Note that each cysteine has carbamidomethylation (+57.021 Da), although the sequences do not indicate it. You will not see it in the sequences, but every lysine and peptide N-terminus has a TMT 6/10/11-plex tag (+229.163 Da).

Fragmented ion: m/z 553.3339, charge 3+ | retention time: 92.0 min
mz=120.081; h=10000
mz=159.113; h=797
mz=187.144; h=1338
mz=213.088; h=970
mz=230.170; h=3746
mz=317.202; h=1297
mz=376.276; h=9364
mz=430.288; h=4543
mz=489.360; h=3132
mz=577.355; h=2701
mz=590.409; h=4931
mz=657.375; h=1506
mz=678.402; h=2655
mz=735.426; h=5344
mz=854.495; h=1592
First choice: SIFTGFSVTIK 99%
Modified residues: only the fixed ones
Elemental formula: C73[13C]8H130N14[15N]2O20
Precursor error: -3.5 ppm
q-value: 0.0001
Organism: Danio rerio
Residues whose order the peaks leave open: F6-V8
Labelled peaks:
- y1, 376.276
- y2, 489.360
- y3, 590.409
- b1, 317.202
- b2, 430.288
- b3, 577.355
- b4, 678.402
- b5, 735.426
- imm F, 120.081
- intact tag, 230.170

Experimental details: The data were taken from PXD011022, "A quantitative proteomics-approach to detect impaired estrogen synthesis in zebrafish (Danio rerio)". The sample under study is from Danio rerio. Experimental condition: material: liver; time: 21 days exposure. Peptides were produced with trypsin as the protease. Measurements were performed with Q Exactive as the instrument.